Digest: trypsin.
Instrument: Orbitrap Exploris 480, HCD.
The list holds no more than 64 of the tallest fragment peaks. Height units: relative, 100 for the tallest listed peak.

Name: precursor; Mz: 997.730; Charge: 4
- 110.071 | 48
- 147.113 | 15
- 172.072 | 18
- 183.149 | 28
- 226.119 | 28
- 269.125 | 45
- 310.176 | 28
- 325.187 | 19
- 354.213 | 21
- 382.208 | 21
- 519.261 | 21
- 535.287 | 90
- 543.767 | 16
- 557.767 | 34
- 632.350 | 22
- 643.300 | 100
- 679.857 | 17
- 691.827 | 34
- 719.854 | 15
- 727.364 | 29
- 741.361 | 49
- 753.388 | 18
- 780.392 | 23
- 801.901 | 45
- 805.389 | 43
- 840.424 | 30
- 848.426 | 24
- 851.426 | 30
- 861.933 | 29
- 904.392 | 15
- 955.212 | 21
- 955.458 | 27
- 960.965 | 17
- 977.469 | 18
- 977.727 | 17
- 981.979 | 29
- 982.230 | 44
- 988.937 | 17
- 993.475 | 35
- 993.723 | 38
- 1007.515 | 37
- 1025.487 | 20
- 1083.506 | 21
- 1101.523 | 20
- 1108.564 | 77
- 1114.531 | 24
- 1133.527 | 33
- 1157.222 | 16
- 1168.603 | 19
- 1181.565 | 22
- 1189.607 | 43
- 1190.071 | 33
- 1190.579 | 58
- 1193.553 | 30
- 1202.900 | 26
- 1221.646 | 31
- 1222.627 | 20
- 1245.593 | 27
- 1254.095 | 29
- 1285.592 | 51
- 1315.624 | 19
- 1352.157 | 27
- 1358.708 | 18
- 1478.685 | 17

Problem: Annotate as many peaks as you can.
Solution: 147.113 is y1 +K | 310.176 is y2 +Y | 535.287 is y4 +PQ | 780.392 is y7 +SSA | 851.426 is y8 +A | 1007.515 is y10 +GV | 1108.564 is y11 +T | 1221.646 is y12 +I | 1358.708 is y13 +H | 679.857 is y13 2+ | 801.901 is y15 2+ +PM(+15.99) | 960.965 is y18 2+ +FGN | 1025.487 is y19 2+ +E | 1133.527 is y21 2+ +TD | 1190.071 is y22 2+ +L | 1254.095 is y23 2+ +Q | 1352.157 is y25 2+ +PV | 1157.222 is y32 3+ | 1202.900 is y33 3+ +H | 172.072 is b2 +GN | 269.125 is b3 +P | 382.208 is b4 +I | 632.350 is b6 +HL | 848.426 is b8 +TD | 977.469 is b9 +E | 1114.531 is b10 +H | 557.767 is b10 2+ | 1285.592 is b12 +GN | 643.300 is b12 2+ | 691.827 is b13 2+ +P | 741.361 is b14 2+ +V | 805.389 is b15 2+ +Q | 861.933 is b16 2+ +L | 1193.553 is b22 2+ | 1101.523 is y21-CH4SO 2+ | 1181.565 is y22-NH3 2+ | 1245.593 is y23-NH3 2+ | 354.213 is a4 | 993.475 is p-NH3 4+ | 226.119 is internal PQ | 325.187 is internal NPI | 110.071 is immonium H | 993.723 is p-NH3 4+ isotope | 1190.579 is y22 2+ isotope

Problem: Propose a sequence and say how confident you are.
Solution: GNPIHLTDEHGNPVQLTDEFGNPM(+15.99)HITGVASSAPQYK, probability 99%

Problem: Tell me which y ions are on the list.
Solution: y1, y2, y4, y7, y8, y10, y11, y12, y13, y15, y18, y19, y21, y22, y23, y25, y32 and y33.

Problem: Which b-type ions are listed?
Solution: b2, b3, b4, b6, b8, b9, b10, b12, b13, b14, b15, b16 and b22.

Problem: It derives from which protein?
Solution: Dehydrin (HID58_083103, A0ABQ7YCM2, Brassica napus), residues 17 to 53 (other genes whose proteins hold it: 2).